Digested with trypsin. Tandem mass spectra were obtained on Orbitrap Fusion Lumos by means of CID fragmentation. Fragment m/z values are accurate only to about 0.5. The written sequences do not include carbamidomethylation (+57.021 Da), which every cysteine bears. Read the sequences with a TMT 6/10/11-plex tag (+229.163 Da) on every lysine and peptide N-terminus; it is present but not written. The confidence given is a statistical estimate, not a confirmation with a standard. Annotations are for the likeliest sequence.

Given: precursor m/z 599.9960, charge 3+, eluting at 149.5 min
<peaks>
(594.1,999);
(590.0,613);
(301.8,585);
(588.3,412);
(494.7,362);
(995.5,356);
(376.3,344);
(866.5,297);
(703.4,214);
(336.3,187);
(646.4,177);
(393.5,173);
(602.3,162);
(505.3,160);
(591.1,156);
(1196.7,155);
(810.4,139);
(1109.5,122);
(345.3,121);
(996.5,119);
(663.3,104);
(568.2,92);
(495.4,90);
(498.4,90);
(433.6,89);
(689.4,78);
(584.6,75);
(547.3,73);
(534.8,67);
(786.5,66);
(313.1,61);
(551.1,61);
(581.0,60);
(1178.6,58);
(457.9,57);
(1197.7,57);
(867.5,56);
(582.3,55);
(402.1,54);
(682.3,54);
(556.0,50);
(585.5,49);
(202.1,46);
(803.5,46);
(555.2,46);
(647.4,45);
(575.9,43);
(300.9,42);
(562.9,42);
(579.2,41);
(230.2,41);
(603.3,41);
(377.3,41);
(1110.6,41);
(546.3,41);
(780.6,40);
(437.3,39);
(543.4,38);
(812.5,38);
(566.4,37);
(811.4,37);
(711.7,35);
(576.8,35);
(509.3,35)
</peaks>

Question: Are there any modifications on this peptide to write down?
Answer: No.

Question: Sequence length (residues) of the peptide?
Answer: The peptide is 12 residues long.

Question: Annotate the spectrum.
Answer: 376.3 (y1), 505.3 (y2), 602.3 (y3), 301.8 (y3²⁺), 689.4 (y4), 345.3 (y4²⁺), 803.5 (y5), 547.3 (b3), 646.4 (b4), 703.4 (b5), 866.5 (b6), 433.6 (b6²⁺), 995.5 (b7), 498.4 (b7²⁺), 1109.5 (b8), 555.2 (b8²⁺), 1196.7 (b9), 786.5 (y5-NH3), 546.3 (b8-H2O²⁺), 1178.6 (b9-H2O), 590.0 (b9-H2O²⁺), 568.2 (y8-NH3²⁺ or y8-H2O²⁺), 594.1 (parent-H2O³⁺), 377.3 (y1 isotope), 603.3 (y3 isotope), 867.5 (b6 isotope), 996.5 (b7 isotope), 1110.6 (b8 isotope), 1197.7 (b9 isotope)

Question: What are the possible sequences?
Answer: GLFVGYENSPEK, 0.99